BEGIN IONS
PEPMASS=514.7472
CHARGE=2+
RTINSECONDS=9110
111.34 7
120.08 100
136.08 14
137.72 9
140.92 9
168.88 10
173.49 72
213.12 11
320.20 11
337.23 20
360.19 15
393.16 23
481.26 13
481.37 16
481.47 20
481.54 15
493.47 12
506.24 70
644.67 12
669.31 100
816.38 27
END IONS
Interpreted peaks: 360.19 (y4); 669.31 (b7); 506.24 (prec-NH3(2+))
Best candidate: DRDGPAGGAGR
Conf.: 60%
Runners-up: something else (40%)

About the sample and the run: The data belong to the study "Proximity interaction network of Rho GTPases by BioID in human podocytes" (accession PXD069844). This sample is of Homo sapiens origin. The sample: material: immortalized podocytes, streptavidin pulldown; treatment: BioID bait Rac1; genotype: nucleotide-free mutant. Proteins were subjected to digestion with trypsin. Spectrometer: Orbitrap Fusion.